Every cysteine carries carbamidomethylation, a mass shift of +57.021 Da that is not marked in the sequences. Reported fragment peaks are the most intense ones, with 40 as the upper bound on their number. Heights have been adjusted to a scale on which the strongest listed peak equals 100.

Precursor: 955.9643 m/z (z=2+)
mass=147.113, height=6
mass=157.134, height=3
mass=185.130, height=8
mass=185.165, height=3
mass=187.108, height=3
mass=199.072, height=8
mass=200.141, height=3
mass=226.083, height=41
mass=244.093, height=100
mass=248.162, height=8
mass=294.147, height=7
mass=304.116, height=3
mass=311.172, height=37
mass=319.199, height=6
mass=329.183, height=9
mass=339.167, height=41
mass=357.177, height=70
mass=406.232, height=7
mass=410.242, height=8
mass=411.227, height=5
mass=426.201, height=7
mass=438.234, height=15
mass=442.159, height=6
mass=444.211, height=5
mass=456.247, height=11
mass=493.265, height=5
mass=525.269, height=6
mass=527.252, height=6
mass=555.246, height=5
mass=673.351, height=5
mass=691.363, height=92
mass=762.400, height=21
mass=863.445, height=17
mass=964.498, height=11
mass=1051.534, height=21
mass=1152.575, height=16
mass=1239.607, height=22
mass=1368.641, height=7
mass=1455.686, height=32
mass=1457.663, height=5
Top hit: ENIVSESTSTTAPTSSATK (0.99)
Modified residues: none; Chemical formula: C77H131N21O35; Monoisotopic mass: 1909.9116 Da; Precursor mass error: +1.3 ppm; Explained intensity: 84%; Bonds covered: 16 of 18; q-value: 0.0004; Protein match: Uncharacterized protein (SMACR_01282, A0A8S8ZXI4); Location: 595-613; Organism: Sordaria macrospora; Termini: one end was not made by the enzyme
Peaks accounted for:
147.113,y1
187.108,internal VS
226.083,b2-H2O
244.093,b2
248.162,y2
304.116,internal SES
319.199,y3
329.183,a3
339.167,b3-H2O
357.177,b3
406.232,y4
438.234,b4-H2O
444.211,internal PTSSA
456.247,b4
493.265,y5
525.269,b5-H2O
673.351,y7-H2O
691.363,y7
762.400,y8
863.445,y9
964.498,y10
1051.534,y11
1152.575,y12
1239.607,y13
1368.641,y14
1455.686,y15

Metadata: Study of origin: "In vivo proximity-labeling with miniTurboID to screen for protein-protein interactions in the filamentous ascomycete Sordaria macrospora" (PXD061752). Biological source: Sordaria macrospora. Sample conditions: material: mycelium, biotin affinity-enriched proteins; medium: Biomalt maize medium. Digestion was done with trypsin. Measured on Q Exactive HF. Multiply charged fragments may be listed at their singly charged m/z, since the data were charge-deconvoluted.